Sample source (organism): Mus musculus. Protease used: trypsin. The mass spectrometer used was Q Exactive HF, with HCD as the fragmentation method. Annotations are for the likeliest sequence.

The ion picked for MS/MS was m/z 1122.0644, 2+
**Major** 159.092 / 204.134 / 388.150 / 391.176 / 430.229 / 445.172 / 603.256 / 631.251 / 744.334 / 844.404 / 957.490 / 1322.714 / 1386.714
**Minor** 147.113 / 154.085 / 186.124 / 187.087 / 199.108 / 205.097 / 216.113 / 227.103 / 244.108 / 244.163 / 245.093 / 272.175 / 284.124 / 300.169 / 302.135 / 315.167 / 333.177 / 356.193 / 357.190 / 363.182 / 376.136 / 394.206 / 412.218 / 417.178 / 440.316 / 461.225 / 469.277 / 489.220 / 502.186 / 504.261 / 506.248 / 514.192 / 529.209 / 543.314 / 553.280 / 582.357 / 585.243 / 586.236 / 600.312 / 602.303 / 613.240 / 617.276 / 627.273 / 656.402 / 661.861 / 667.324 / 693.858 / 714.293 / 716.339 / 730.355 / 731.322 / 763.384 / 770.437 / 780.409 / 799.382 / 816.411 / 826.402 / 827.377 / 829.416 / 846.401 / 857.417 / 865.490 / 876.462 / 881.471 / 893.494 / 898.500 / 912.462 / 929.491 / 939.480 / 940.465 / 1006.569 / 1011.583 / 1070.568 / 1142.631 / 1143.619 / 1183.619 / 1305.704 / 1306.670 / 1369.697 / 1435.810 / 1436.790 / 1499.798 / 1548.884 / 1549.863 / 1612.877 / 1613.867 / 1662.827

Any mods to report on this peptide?
Yes: cyclisation to pyroglutamate on the N-terminus and oxidation on M9.

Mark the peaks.
147.113 -> y1 +K | 204.134 -> y2 +G | 333.177 -> y3 +E | 430.229 -> y4 +P | 543.314 -> y5 +L | 656.402 -> y6 +L | 770.437 -> y7 +N | 898.500 -> y8 +Q | 1011.583 -> y9 +L | 1142.631 -> y10 +M | 1386.714 -> y12 +PM[+15.9949] | 693.858 -> y12 2+ | 1499.798 -> y13 +I | 1612.877 -> y14 +I | 388.150 -> b3 +[-17.0265]-QEF | 445.172 -> b4 +G | 631.251 -> b5 +W | 744.334 -> b6 +I | 857.417 -> b7 +I | 186.124 -> y2-H2O | 315.167 -> y3-H2O | 412.218 -> y4-H2O | 881.471 -> y8-NH3 | 1322.714 -> y12-CH4SO | 1369.697 -> y12-NH3 | 661.861 -> y12-CH4SO 2+ | 1548.884 -> y14-CH4SO | 613.240 -> b5-H2O | 417.178 -> a4 | 603.256 -> a5 | 716.339 -> a6 | 199.108 -> internal-PE-CO | 205.097 -> internal-FG | 216.113 -> internal-GW-CO | 227.103 -> internal-PE | 244.108 -> internal-GW | 245.093 -> internal-PM[+15.9949] | 272.175 -> internal-WI-CO | 284.124 -> internal-PEG | 300.169 -> internal-WI | 356.193 -> internal-LQN | 357.190 -> internal-GWI | 376.136 -> internal-PM[+15.9949]M | 391.176 -> internal-FGW | 469.277 -> internal-LQNL | 489.220 -> internal-IPM[+15.9949]M | 504.261 -> internal-FGWI | 617.276 -> internal-PM[+15.9949]MLQ | 731.322 -> internal-PM[+15.9949]MLQN | 159.092 -> imm(W) | 1613.867 -> y14 M+1

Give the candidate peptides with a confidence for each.
  [-17.0265]-QEFGWIIPM[+15.9949]MLQNLLPEGK (prob. 85%)
  [-17.0265]-QEFGWIIPMM[+15.9949]LQNLLPEGK (prob. 10%)
These differ only in where the modification sits.

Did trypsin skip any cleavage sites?
Count: 0.